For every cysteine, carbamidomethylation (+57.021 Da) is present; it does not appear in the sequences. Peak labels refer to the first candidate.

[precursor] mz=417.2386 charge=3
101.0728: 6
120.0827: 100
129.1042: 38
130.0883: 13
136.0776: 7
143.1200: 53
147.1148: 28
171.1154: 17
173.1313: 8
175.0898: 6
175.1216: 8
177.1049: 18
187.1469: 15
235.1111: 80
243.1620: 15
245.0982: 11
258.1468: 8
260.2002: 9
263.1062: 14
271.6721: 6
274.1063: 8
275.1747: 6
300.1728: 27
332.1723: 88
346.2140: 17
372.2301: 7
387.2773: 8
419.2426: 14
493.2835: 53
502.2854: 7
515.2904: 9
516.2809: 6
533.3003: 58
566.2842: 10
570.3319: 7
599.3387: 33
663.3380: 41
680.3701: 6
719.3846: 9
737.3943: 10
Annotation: {"147.1148": "y1 +K", "260.2002": "y2 +I", "533.3003": "y5 +N[+0.9840]GT", "680.3701": "y6 +F", "737.3943": "y7 +G", "570.3319": "b6", "129.1042": "y1-H2O", "130.0883": "y1-NH3", "515.2904": "y5-H2O", "258.1468": "y5-H2O²⁺", "663.3380": "y6-NH3", "332.1723": "y6-NH3²⁺", "719.3846": "y7-H2O", "235.1111": "int(FN[+0.9840]-CO)", "263.1062": "int(FN[+0.9840])", "274.1063": "int(N[+0.9840]GT)", "120.0827": "immonium F"}
Leading candidate: LKDGVGFN[+0.9840]GTIK [more likely than not]

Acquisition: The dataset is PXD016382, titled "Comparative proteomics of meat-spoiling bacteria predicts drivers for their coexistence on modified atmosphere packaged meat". Sample conditions: material: bacterial cells; medium: meat simulation medium; time: exponential growth phase. Protease for the digest: trypsin. The mass spectrometer used was Q Exactive HF-X, with HCD as the fragmentation method.